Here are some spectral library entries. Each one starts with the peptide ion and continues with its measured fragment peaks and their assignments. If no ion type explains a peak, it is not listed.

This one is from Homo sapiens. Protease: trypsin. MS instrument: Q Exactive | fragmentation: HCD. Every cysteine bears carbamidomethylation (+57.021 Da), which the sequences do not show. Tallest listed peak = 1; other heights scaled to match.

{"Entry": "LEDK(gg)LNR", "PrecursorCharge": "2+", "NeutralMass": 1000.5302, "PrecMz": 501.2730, "peakList": [[102.056,0.135,"imm. E"],[112.088,0.042,"imm. R-NH3"],[158.093,0.037,"y1-NH3"],[175.119,0.308,"y1"],[215.139,1.000,"a2"],[243.134,0.364,"b2"],[272.136,0.065,"y2-NH3"],[289.162,0.344,"y2"],[322.697,0.053,"y4(2+)"],[358.160,0.056,"b3"],[402.247,0.362,"y3"],[435.725,0.125,"y6-H2O(2+)"],[471.258,0.042,"int. DK(gg)L"],[644.386,0.346,"y4"],[742.387,0.095,"y5-NH3"],[759.413,0.964,"y5"],[870.444,0.081,"y6-H2O"],[888.456,0.470,"y6"]]}
Confidence in the match: near certain

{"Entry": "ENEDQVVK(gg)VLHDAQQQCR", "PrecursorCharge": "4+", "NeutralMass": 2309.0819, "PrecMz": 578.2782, "peakList": [[101.072,0.753,"imm. Q"],[102.056,0.820,"a1"],[110.072,0.765,"imm. H"],[175.119,0.712,"y1"],[226.082,1.000,"b2-H2O"],[244.093,0.940,"b2"],[335.150,0.634,"y2"],[355.126,0.759,"b3-H2O"],[463.209,0.817,"y3"],[470.154,0.446,"b4-H2O"],[521.729,0.675,"y8(2+)"],[591.269,0.706,"y4"],[627.805,0.581,"y10(2+)"],[719.325,0.495,"y5"],[748.875,0.859,"y11(2+)"],[790.365,0.637,"y6"],[798.407,0.435,"y12(2+)"],[905.392,0.631,"y7"],[1042.450,0.419,"y8"]]}
Confidence in the match: near certain

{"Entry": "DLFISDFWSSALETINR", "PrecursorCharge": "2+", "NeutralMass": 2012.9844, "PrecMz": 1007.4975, "peakList": [[120.081,1.000,"imm. F"],[159.092,0.114,"imm. W"],[175.119,0.205,"y1"],[187.144,0.067,"int. TI-CO"],[197.129,0.059,"int. TI-H2O"],[201.124,0.499,"a2"],[215.139,0.055,"int. TI"],[228.135,0.056,"int. IN"],[229.119,0.914,"b2"],[233.165,0.251,"int. LF-CO"],[261.160,0.165,"int. LF"],[289.162,0.172,"y2"],[348.192,0.066,"a3"],[376.188,0.745,"b3"],[402.246,0.111,"y3"],[463.222,0.119,"int. FISD"],[489.272,0.085,"b4"],[503.294,0.274,"y4"],[632.338,0.211,"y5"],[745.422,0.192,"y6"],[816.461,0.106,"y7"],[903.492,0.197,"y8"],[990.525,0.420,"y9"],[1176.603,0.307,"y10"],[1323.672,0.132,"y11"],[1438.698,0.073,"y12"],[1525.737,0.162,"y13"]]}
Confidence in the match: near certain

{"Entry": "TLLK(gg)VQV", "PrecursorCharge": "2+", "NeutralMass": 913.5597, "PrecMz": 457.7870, "peakList": [[101.072,0.101,"imm. Q"],[118.087,0.081,"y1"],[187.145,1.000,"a2"],[197.128,0.026,"b2-H2O"],[215.139,0.293,"b2"],[228.135,0.173,"y2-H2O"],[229.119,0.076,"y2-NH3"],[246.145,0.037,"y2"],[342.214,0.091,"y5-NH3(2+)"],[356.230,0.112,"int. LK(gg)"],[455.299,0.105,"int. LK(gg)V"],[470.274,0.040,"int. K(gg)VQ"],[583.358,0.030,"int. LK(gg)VQ"]]}
Confidence in the match: very likely